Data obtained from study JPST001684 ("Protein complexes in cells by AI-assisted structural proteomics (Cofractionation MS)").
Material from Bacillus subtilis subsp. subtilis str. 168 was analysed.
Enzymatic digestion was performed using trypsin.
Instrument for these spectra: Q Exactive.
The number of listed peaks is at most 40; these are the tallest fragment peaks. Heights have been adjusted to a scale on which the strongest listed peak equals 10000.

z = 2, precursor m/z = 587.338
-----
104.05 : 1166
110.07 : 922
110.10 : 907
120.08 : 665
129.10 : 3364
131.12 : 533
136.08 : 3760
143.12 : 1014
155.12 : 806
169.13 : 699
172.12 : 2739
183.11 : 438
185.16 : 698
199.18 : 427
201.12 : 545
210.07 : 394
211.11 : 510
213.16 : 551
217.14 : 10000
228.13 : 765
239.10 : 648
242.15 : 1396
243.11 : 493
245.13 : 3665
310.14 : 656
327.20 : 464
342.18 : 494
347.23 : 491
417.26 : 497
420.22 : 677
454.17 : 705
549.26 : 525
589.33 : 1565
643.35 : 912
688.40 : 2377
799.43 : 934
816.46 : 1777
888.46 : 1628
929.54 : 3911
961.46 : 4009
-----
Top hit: MILQVNQLSK (prob. 99%)
PTMs: none; Monoisotopic mass: 1172.6587 Da; Matched intensity: 57%; Taxon: Bacillus subtilis
Ions assigned:
-----
104.05 : 1166 [immonium M]
110.07 : 922 [none]
110.10 : 907 [none]
120.08 : 665 [none]
129.10 : 3364 [y1-H2O]
131.12 : 533 [none]
136.08 : 3760 [none]
143.12 : 1014 [none]
155.12 : 806 [none]
169.13 : 699 [none]
172.12 : 2739 [none]
183.11 : 438 [internal LS-H2O]
185.16 : 698 [none]
199.18 : 427 [none]
201.12 : 545 [internal LS]
210.07 : 394 [none]
211.11 : 510 [none]
213.16 : 551 [none]
217.14 : 10000 [a2]
228.13 : 765 [internal QV]
239.10 : 648 [none]
242.15 : 1396 [internal LQ]
243.11 : 493 [internal NQ]
245.13 : 3665 [b2]
310.14 : 656 [none]
327.20 : 464 [none]
342.18 : 494 [internal QVN]
347.23 : 491 [y3]
417.26 : 497 [none]
420.22 : 677 [none]
454.17 : 705 [none]
549.26 : 525 [none]
589.33 : 1565 [y5]
643.35 : 912 [none]
688.40 : 2377 [y6]
799.43 : 934 [y7-NH3]
816.46 : 1777 [y7]
888.46 : 1628 [none]
929.54 : 3911 [y8]
961.46 : 4009 [none]
-----